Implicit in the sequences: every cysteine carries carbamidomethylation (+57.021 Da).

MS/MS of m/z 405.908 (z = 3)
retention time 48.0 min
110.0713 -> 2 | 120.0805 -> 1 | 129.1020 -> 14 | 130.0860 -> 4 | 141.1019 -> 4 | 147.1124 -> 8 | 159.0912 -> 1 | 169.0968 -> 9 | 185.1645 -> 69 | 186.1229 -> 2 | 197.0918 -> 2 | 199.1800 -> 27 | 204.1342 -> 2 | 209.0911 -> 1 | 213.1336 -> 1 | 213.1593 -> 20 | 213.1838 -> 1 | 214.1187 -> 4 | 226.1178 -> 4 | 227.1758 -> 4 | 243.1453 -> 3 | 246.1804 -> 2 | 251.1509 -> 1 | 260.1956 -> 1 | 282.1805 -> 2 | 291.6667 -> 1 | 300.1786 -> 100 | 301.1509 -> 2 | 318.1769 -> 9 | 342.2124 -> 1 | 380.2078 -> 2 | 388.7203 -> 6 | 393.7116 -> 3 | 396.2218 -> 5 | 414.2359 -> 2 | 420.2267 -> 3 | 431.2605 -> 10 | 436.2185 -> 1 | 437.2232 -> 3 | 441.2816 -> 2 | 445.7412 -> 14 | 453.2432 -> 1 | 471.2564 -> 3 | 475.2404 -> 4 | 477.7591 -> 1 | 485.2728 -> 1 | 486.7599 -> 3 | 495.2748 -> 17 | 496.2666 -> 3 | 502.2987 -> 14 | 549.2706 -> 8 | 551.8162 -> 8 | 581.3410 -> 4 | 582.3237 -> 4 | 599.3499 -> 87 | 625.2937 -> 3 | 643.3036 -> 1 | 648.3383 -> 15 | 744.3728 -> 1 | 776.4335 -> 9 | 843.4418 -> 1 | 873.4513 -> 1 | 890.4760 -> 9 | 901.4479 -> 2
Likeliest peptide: LIVNKVECIK
P(correct): 99%
Modifications: only the fixed ones | Intensity explained: 29% | Bond coverage: 9 of 9 | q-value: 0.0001 | Protein's organism: Bacteroides intestinalis | Precursor neutral mass: 1214.702 Da | Residues the ladder does not order: none
Peaks accounted for: y1-H2O (129.1020), y1-NH3 (130.0860), y1 (147.1124), a2 (199.1800), b2 (227.1758), y2 (260.1956), internal-VNK (342.2124), y6-NH3^2+ (380.2078), y6^2+ (388.7203), y3 (420.2267), y7-NH3^2+ (437.2232), internal-VNKV (441.2816), y7^2+ (445.7412), internal-NKVE (471.2564), y8-NH3^2+ (486.7599), y8^2+ (495.2748), y4 (549.2706), y9^2+ (551.8162), y5 (648.3383), y6 (776.4335), y7-NH3 (873.4513), y7 (890.4760)
Looks chimeric with: VIPALNGK (2+, m/z 406.25): y2 (204.1342), b2 (213.1593), y3 (318.1769), y4 (431.2605), y5 (502.2987), y6 (599.3499)

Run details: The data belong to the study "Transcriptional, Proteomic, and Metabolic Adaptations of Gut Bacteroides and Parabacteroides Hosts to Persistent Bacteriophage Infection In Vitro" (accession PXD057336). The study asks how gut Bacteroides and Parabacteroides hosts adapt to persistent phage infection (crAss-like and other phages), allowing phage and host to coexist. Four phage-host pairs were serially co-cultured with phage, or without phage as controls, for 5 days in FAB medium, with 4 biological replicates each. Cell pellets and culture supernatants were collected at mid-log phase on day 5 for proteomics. Proteolysis: trypsin. Which instrument and fragmentation? Orbitrap Exploris 480 and HCD.